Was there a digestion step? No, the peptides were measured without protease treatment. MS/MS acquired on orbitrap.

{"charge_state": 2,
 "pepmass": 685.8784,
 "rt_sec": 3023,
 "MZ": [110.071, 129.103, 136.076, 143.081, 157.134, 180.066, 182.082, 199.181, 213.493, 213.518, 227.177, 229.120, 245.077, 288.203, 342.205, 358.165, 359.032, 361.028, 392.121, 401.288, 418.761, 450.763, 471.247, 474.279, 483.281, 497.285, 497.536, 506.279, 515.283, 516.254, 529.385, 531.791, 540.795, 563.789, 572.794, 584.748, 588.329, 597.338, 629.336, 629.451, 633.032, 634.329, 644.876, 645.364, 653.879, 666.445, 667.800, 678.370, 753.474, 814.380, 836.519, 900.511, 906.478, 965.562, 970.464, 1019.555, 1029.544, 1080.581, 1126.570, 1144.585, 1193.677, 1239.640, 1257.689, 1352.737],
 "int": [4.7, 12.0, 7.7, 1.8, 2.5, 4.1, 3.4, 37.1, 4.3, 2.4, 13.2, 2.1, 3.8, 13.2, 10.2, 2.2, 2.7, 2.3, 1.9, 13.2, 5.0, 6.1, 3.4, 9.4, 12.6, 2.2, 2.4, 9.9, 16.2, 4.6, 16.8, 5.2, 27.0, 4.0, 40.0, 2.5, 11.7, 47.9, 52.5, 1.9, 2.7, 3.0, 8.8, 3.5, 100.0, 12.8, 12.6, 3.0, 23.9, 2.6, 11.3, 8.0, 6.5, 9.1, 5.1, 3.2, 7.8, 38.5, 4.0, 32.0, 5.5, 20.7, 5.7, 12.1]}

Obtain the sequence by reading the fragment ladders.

Neutral mass 1369.742 Da (precursor m/z 685.8784, 2+).

y ions read from the C-terminal end; the starting point is water plus a proton (19.018):
y2 288.203: +269.185 = tentatively L/I + R, order unknown
y3 401.288: +113.085 = L/I
y4 529.385: +128.097 = K
y5 666.445: +137.060 = H
y6 753.474: +87.029 = S
y7 900.511: +147.037 = M(+15.99)
y8 1029.544: +129.033 = E
y9 1144.585: +115.041 = D
How far from the last y ion to MH+? 226.16 = a mass that would fit L/I + L/I

b ions, from the N-terminus, starting at a proton (1.007):
b2 227.177: +226.170 = a mass that would fit L/I + L/I
b3 342.205: +115.028 = D
b4 471.247: +129.042 = E
b(n) 970.464: +499.217 = an open gap
b(n) 1239.640: +269.176 = tentatively L/I + R, order unknown
From the final b ion to the full peptide (MH+, water subtracted): 113.10 = L/I

The complement of y 288.203 lies 156.09 from b 1239.640: R

These singly charged ions give only part of the sequence: (226.170 Da)DEM[Oxidation]SHKLRL. L stands for leucine or isoleucine, which have the same mass.

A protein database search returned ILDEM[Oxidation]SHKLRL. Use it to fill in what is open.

- IL: calculated 226.168, observed 226.170
Whole peptide: calculated 1369.739 Da, measured 1369.742.

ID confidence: 0.99
Fragment ions:
m/z 110.07: imm H
m/z 199.18: a2
m/z 227.18: b2
m/z 229.12: int LD
m/z 245.08: int DE
m/z 288.20: y2
m/z 342.21: b3
m/z 401.29: y3
m/z 418.76: y7-CH4SO++
m/z 450.76: y7++
m/z 471.25: b4
m/z 483.28: y8-CH4SO++
m/z 506.28: y8-H2O++
m/z 515.28: y8++
m/z 529.39: y4
m/z 540.80: y9-CH4SO++
m/z 563.79: y9-H2O++
m/z 572.79: y9++
m/z 597.34: y10-CH4SO++
m/z 629.34: y10++
m/z 653.88: prec-CH4SO++
m/z 666.45: y5
m/z 753.47: y6
m/z 900.51: y7
m/z 965.56: y8-CH4SO
m/z 970.46: b8
m/z 1019.56: b9-CH4SO
m/z 1029.54: y8
m/z 1080.58: y9-CH4SO
m/z 1126.57: y9-H2O
m/z 1144.59: y9
m/z 1239.64: b10